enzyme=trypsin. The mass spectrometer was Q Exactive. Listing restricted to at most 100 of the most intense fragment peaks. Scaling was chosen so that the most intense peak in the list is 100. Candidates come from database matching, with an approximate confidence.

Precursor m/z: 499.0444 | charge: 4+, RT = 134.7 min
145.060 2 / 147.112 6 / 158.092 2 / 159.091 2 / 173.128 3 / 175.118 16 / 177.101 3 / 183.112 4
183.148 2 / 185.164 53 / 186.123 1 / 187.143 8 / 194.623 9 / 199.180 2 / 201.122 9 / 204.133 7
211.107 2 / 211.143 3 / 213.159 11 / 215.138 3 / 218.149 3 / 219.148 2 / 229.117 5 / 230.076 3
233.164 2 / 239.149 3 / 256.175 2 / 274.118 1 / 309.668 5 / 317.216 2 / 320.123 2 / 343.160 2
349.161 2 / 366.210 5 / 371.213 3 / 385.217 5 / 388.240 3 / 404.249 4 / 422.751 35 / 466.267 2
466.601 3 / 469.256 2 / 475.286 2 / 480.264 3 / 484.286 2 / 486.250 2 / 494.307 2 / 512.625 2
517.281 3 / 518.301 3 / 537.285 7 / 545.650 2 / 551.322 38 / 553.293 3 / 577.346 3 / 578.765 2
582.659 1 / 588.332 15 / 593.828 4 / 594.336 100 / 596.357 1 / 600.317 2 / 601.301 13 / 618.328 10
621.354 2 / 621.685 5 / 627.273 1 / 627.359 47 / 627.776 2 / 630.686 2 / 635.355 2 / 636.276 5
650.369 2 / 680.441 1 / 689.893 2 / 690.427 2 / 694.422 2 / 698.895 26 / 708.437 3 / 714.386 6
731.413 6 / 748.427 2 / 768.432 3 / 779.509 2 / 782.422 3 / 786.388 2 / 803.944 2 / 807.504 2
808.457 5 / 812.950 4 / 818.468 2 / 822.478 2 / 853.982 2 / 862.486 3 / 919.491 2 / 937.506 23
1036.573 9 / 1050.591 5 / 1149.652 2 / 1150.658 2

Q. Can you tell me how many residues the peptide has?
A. Residue count: 17.

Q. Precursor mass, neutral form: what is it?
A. 1992.148 Da, obtained as 4 × (m/z − 1.00728).

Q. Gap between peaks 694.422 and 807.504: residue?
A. A residue mass of 113.084, that of leucine or isoleucine (L/I), matches the observed gap of 113.082.

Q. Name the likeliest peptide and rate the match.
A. LVEVRPLINDLLTEGRR
Probability: 99%

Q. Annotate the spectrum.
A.
m/z 158.092: y1-NH3
m/z 175.118: y1
m/z 183.148: internal-PL-CO
m/z 185.164: a2
m/z 187.143: internal-LT-CO
m/z 194.623: y3^2+
m/z 201.122: internal-VE-CO
m/z 211.107: internal-VE-H2O
m/z 211.143: internal-PL
m/z 213.159: b2
m/z 215.138: internal-LT
m/z 229.117: internal-VE
m/z 230.076: internal-ND
m/z 256.175: internal-VR
m/z 309.668: y5^2+
m/z 343.160: internal-IND
m/z 366.210: y6^2+
m/z 371.213: y3-NH3
m/z 385.217: internal-EVR
m/z 388.240: y3
m/z 422.751: y7^2+
m/z 466.267: y12^3+
m/z 466.601: y12^3+ isotope
m/z 480.264: y8^2+
m/z 484.286: internal-VEVR
m/z 517.281: y4
m/z 518.301: y13^3+
m/z 537.285: y9^2+
m/z 551.322: y14^3+
m/z 553.293: internal-PLIND
m/z 593.828: y10^2+
m/z 594.336: y15^3+
m/z 600.317: y5-H2O
m/z 601.301: y5-NH3
m/z 618.328: y5
m/z 627.359: y16^3+
m/z 650.369: y11^2+
m/z 689.893: y12-H2O^2+
m/z 694.422: b6
m/z 698.895: y12^2+
m/z 714.386: y6-NH3
m/z 731.413: y6
m/z 768.432: y13-NH3^2+
m/z 779.509: a7
m/z 807.504: b7
m/z 1149.652: b10
m/z 1150.658: b10 isotope

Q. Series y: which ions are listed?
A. y1, y3, y4, y5, y6, y7, y8, y9, y10, y11, y12, y13, y14, y15 and y16.

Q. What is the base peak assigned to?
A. That peak, m/z 594.336, is y15^3+: the last 15 residues (EVRPLINDLLTEGRR), charge 3+.

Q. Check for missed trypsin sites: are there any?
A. 1 found, after R16.